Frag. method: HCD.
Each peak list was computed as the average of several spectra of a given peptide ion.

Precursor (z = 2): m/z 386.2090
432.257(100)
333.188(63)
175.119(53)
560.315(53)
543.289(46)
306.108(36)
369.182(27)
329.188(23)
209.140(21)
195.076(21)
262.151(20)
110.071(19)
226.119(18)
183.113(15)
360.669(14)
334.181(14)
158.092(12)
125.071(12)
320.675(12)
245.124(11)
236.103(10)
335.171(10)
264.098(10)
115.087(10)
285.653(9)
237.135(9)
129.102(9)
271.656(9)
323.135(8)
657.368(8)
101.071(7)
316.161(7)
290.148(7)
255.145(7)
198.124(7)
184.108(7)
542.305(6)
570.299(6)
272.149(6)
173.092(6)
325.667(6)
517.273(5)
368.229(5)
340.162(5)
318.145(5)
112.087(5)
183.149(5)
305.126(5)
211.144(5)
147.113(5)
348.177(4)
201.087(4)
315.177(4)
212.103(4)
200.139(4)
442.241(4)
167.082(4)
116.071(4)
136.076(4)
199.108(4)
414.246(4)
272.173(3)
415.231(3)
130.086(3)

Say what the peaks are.
- 175.12: y1 +R
- 262.15: y2 +S
- 333.19: y3 +A
- 432.26: y4 +V
- 560.32: y5 +Q
- 657.37: y6 +P
- 329.19: y6^2
- 212.10: b2 +NP
- 340.16: b3 +Q
- 158.09: y1-17
- 245.12: y2-17
- 315.18: y3-18
- 316.16: y3-17
- 414.25: y4-18
- 415.23: y4-17
- 542.31: y5-18
- 543.29: y5-17
- 271.66: y5-18^2
- 272.15: y5-17^2
- 320.68: y6-17^2
- 195.08: b2-17
- 323.14: b3-17
- 184.11: a2
- 198.12: internal PQ-28
- 226.12: internal PQ
- 101.07: imm Q
- 112.09: imm R-17

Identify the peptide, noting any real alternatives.
- NPQVASR [99%]

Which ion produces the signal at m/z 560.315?
m/z 560.315 is assigned as y5, that is, the last 5 residues (QVASR), charge 1+.

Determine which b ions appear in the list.
b2 and b3.

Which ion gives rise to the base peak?
The ion y4 accounts for m/z 432.257: the last 4 residues (VASR), charge 1+.

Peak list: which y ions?
y1, y2, y3, y4, y5 and y6.